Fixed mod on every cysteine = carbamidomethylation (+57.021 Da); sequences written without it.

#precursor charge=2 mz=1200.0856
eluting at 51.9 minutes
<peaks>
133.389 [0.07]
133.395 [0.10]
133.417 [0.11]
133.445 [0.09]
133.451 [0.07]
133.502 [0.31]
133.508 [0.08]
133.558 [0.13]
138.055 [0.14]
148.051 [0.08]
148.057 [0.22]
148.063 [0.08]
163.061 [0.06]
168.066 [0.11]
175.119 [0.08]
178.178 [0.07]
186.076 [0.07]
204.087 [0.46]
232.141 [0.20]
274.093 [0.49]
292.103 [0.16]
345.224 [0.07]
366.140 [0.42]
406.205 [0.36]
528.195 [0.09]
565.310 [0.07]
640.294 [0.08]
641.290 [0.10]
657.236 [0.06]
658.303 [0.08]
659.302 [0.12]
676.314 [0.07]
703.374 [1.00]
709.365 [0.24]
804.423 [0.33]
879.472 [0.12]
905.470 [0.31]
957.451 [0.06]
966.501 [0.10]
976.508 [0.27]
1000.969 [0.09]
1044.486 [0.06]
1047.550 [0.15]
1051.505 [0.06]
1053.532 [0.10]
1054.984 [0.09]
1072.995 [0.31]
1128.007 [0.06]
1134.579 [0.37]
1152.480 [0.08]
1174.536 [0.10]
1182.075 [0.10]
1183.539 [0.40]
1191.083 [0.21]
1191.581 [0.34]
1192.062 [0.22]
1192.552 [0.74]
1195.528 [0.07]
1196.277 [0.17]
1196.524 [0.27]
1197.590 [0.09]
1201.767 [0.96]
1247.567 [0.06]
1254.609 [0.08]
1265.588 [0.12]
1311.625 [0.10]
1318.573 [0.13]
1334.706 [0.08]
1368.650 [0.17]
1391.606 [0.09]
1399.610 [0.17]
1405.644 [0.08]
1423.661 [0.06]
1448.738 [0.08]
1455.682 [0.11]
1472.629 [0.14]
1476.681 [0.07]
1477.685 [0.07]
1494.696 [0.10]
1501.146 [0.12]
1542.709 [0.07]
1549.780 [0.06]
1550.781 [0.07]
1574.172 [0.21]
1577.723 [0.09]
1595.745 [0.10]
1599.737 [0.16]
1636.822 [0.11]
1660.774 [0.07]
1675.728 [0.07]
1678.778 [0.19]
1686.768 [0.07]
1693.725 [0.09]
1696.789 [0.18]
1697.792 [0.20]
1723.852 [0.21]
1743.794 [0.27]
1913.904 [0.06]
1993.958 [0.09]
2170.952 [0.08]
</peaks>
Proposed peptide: AESTSSISSTNSLSAATTPTVGSSR
Certainty: 99%
Intensity explained: 33%; Backbone bonds with an ion: 12 of 24; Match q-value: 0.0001; Observed mass: 2398.157 Da; Residues the ladder does not order: A1-I7, N11-L13, P19-V21, G22-S24
Peak identities: 175.119 [y1], 406.205 [y4], 703.374 [y7], 804.423 [y8], 905.470 [y9], 976.508 [y10], 1047.550 [y11], 1134.579 [y12], 1448.738 [y15], 1549.780 [y16], 1636.822 [y17], 1723.852 [y18], 676.314 [b7], 1265.588 [b13], 1423.661 [b15], 1494.696 [b16], 1595.745 [b17], 1696.789 [b18], 1993.958 [b21], 658.303 [b7-18], 1247.567 [b13-18], 1405.644 [b15-18], 1476.681 [b16-18], 1577.723 [b17-18], 1678.778 [b18-18], 1191.083 [parent-18^2], 1191.581 [parent-18^2 13C], 1477.685 [b16-18 13C], 1550.781 [y16 13C], 1697.792 [b18 13C]

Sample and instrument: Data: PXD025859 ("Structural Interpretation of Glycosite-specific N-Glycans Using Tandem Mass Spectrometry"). Recorded for this sample: organism: Mus musculus; material: brain; treatment: hexosaminidase. The protein sample was treated with trypsin for digestion. The measurements used Orbitrap Fusion Lumos as the mass spectrometer and HCD for fragmentation.